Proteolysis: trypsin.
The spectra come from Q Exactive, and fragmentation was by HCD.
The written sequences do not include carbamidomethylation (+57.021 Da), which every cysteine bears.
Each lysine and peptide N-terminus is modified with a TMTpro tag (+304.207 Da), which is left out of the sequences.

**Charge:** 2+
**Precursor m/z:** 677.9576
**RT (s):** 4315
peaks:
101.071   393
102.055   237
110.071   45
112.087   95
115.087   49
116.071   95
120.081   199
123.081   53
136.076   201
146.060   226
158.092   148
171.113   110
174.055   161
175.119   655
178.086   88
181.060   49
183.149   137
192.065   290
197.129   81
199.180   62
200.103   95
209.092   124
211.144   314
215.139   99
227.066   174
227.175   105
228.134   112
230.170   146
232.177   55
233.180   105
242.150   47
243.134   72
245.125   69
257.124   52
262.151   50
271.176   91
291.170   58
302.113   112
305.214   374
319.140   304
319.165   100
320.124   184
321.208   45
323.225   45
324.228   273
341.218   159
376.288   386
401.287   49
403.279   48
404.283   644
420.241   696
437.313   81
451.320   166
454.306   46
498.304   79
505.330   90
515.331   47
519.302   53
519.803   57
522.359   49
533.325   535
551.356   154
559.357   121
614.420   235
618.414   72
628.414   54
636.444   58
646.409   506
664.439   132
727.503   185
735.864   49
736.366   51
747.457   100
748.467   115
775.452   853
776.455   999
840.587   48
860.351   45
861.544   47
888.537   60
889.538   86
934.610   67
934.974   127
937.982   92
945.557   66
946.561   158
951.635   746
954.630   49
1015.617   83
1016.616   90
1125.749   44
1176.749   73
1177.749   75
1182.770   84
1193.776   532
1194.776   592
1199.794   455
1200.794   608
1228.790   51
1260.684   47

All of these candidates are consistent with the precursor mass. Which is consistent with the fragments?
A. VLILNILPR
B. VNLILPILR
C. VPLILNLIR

Choose C, VPLILNLIR. Matched b and y fragment ions: 3 for A, 5 for B and 10 for C.

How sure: 0.99
Peak labels: y1 at 175.119, y3 at 401.287, y4 at 515.331, y5 at 628.414, y8 at 951.635, b1 at 404.283, b3 at 614.420, b4 at 727.503, b5 at 840.587, b6 at 954.630, y1-NH3 at 158.092, y2-NH3 at 271.176, y4-NH3 at 498.304, y8-NH3 at 934.610, a1 at 376.288, Imm-R-NH3 at 112.087, cleaved tag at 305.214